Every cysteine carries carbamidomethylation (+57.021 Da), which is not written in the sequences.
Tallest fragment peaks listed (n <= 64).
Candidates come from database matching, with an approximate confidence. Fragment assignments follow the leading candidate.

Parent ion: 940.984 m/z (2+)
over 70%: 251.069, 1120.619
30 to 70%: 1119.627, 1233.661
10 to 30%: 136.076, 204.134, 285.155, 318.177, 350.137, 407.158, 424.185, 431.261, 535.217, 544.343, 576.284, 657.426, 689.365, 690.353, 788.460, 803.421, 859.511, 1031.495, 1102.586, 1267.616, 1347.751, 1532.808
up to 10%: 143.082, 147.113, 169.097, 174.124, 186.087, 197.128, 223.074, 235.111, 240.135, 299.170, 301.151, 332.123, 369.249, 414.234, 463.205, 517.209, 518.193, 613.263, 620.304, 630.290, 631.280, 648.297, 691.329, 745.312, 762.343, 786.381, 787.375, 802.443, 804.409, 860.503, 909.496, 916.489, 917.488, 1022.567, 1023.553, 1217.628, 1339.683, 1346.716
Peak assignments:
* 147.11 = y1
* 204.13 = y2
* 318.18 = y3
* 431.26 = y4
* 544.34 = y5
* 657.43 = y6
* 301.15 = y3-NH3
* 414.23 = y4-NH3
* 136.08 = imm. Y
Top hit: SM[Oxidation]VGQLNPYAM[Oxidation]LLLNGK 0.65 / SM[Oxidation]VGQLNP[Oxidation]YAMLLLNGK 0.25
Localization is not certain.
Taxon: Sordaria macrospora

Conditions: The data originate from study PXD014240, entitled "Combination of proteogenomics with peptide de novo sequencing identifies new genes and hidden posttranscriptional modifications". Material from Sordaria macrospora was analysed. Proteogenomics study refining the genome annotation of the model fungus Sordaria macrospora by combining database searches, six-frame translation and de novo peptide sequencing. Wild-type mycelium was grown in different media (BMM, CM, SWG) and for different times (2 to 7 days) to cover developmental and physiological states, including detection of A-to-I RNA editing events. Conditions of this sample: strain: R19027 (wild type); genotype: wild type; genome: PRJNA391581; material: mycelium; time: 7 days; medium: BMM liquid medium; method: trypsin digestion, pH 8. Digestion was done with trypsin.